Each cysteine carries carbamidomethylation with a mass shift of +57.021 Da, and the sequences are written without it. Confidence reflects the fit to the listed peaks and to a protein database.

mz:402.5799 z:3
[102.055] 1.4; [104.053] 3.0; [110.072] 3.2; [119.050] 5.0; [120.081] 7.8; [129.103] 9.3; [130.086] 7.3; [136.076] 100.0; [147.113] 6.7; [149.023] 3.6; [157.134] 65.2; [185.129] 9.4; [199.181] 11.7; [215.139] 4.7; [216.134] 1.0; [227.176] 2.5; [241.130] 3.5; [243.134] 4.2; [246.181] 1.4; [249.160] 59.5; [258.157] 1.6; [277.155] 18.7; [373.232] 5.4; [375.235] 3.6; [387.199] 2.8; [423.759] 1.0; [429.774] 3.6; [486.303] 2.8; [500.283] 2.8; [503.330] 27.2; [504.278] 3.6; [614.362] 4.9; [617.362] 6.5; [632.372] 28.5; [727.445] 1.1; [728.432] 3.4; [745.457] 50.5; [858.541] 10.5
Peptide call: ALYLLETRVK
Confidence: high
Modifications: none; Backbone bonds with an ion: 7 of 9; Species: Mus musculus; Neutral mass: 1204.718 Da
Peak assignments: imm. Y at 136.076 | a2 at 157.134 | int. LY-CO at 249.160 | y6 at 745.457 | y5 at 632.372 | y4 at 503.330 | int. LY at 277.155 | int. LL-CO at 199.181 | y7 at 858.541 | b2 at 185.129 | y1-H2O at 129.103 | y1-NH3 at 130.086 | y1 at 147.113 | y6++ at 373.232 | y5-H2O at 614.362 | int. LE-CO at 215.139 | int. LE at 243.134 | y7++ at 429.774 | y6-NH3 at 728.432 | int. LETR at 500.283 | int. ETR at 387.199 | y4-NH3 at 486.303 | int. LL at 227.176 | int. TR at 258.157 | y2 at 246.181 | imm. E at 102.055 | y6-H2O at 727.445

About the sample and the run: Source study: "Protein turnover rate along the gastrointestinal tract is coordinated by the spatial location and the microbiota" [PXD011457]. Sample origin: Mus musculus. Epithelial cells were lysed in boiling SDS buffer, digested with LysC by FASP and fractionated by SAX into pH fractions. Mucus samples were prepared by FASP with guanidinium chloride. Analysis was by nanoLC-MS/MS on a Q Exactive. Recorded for this sample: fraction: SAX fraction pH 11. The spectra were recorded with HCD fragmentation.